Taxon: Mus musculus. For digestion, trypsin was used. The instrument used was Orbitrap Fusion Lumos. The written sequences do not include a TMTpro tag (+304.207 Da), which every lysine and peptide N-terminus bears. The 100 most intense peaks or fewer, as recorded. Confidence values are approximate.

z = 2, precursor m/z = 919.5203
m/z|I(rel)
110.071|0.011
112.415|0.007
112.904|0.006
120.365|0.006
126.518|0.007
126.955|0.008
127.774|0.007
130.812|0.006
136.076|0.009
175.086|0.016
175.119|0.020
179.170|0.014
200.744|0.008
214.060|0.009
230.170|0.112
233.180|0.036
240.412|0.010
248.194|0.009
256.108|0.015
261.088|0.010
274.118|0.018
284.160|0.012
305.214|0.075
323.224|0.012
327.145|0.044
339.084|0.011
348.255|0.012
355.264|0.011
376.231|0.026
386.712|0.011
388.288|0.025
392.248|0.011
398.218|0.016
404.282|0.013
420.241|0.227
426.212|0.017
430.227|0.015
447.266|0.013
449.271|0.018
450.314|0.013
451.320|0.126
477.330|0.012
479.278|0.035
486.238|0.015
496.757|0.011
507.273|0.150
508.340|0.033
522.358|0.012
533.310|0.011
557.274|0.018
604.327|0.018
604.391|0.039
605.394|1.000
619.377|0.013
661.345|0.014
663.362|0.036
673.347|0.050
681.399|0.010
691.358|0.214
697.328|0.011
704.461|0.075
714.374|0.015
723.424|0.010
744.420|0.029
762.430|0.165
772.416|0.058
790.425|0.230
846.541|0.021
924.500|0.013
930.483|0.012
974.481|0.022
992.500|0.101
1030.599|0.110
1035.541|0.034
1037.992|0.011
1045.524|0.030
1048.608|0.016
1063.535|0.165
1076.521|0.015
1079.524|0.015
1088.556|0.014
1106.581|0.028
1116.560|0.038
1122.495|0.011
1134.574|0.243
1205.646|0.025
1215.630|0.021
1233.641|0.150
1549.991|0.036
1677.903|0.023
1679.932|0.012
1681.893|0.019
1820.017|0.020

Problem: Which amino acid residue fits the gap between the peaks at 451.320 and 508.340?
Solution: A difference of 57.020 is observed; it matches glycine (G), residue mass 57.021.

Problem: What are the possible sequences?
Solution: DSPSVW(ox)AAVPGK (good, 90%)

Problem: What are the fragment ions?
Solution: y1 (451.320), y2 (508.340), y3 (605.394), y4 (704.461), y6 (846.541), y7 (1048.608), b1 (420.241), b2 (507.273), b3 (604.327), b4 (691.358), b5 (790.425), b6 (992.500), b7 (1063.535), b8 (1134.574), b9 (1233.641), b4-H2O (673.347), b5-H2O (772.416), b6-H2O (974.481), b7-H2O (1045.524), b8-H2O (1116.560), b9-H2O (1215.630), a1 (392.248), a2 (479.278), a4 (663.362), a5 (762.430), a7 (1035.541), a8 (1106.581), a9 (1205.646), internal-W(ox)A (274.118), internal-PSV (284.160), internal-PSVW(ox) (486.238), internal-PSVW(ox)A (557.274), whole tag (305.214)

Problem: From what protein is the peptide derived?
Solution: Profilin-1 (Pfn1, P62962), residues 27 to 38.

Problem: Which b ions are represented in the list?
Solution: b1, b2, b3, b4, b5, b6, b7, b8 and b9.